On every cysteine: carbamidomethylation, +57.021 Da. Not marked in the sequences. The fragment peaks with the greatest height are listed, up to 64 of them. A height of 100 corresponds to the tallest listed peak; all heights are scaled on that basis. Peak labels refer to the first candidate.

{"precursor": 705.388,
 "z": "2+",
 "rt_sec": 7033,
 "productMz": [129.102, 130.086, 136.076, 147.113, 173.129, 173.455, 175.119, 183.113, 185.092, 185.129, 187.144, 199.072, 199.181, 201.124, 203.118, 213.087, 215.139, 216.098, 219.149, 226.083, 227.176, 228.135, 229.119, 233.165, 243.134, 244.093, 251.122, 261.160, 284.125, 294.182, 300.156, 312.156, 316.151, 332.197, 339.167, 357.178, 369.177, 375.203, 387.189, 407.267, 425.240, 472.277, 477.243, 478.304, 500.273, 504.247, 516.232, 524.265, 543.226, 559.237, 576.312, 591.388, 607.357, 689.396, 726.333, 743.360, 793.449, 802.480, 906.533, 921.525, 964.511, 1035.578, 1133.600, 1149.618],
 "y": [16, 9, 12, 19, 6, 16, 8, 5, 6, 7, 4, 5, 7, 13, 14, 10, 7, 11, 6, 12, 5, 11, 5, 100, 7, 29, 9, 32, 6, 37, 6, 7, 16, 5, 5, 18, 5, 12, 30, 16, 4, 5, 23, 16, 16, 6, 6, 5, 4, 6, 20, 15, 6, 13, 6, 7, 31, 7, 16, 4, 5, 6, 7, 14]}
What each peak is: 147.113 = y1 +K; 294.182 = y2 +F; 407.267 = y3 +I; 478.304 = y4 +A; 591.388 = y5 +L; 793.449 = y7 +SD; 906.533 = y8 +I; 1035.578 = y9 +E; 1149.618 = y10 +N; 261.160 = b2 +FL; 375.203 = b3 +N; 504.247 = b4 +E; 129.102 = y1-H2O; 130.086 = y1-NH3; 233.165 = a2; 173.129 = internal-IS-CO; 183.113 = internal-IS-H2O; 185.129 = internal-LA; 201.124 = internal-IS; 215.139 = internal-EI-CO; 216.098 = internal-NE-CO; 226.083 = internal-NE-H2O; 228.135 = internal-LN; 229.119 = internal-DL; 243.134 = internal-EI; 244.093 = internal-NE; 300.156 = internal-DLA; 316.151 = internal-ISD; 332.197 = internal-AIF; 339.167 = internal-LNE-H2O; 357.178 = internal-LNE; 387.189 = internal-SDLA
First choice: FLNEISDLAIFK - 0.99
Modifications: none
Molecular formula: C67H104N14O19
Backbone bonds with an ion: 9 of 11
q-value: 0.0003
Protein match: POTRA domain protein, FtsQ-type (HMPREF0397_0493, D5RBA8)
Location: 150-161
Order taken from the database: F1-L2, S6-D7

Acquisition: The sample was prepared from Fusobacterium nucleatum subsp. nucleatum ATCC 23726. Recorded for this sample: strain: ATCC 23726; material: cells; genome: NZ_CP028109.1. Digest: trypsin. Peptides were fragmented with HCD and the spectra were recorded on Orbitrap Fusion.